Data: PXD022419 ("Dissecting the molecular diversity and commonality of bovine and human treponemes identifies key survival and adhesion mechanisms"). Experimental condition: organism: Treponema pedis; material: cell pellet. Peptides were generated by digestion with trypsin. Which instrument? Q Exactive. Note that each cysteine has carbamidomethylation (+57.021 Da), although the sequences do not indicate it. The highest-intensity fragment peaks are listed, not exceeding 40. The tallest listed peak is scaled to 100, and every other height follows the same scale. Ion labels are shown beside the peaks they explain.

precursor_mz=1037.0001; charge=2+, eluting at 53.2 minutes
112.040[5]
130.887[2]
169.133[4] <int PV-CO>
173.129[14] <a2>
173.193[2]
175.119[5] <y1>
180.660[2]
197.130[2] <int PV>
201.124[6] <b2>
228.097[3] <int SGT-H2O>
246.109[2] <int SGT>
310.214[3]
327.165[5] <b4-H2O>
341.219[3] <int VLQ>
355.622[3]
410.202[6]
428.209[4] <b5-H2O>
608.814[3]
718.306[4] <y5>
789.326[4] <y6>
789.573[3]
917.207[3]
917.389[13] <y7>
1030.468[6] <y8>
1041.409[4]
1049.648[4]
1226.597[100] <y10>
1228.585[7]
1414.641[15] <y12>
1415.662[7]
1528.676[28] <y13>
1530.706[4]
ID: TVSGTVNGMPVLQAYCYGR
How sure: near certain, 99%
Molecular formula: C89H141N25O28S2; Theoretical neutral mass: 2071.9819 Da; Mass error: +1.8 ppm; From protein: 5'-nucleotidase (TPE_0395, S6A2R0); Order not shown by the fragments: T1-V2, S3-V6, G8-M9, P10-V11, Y15-G18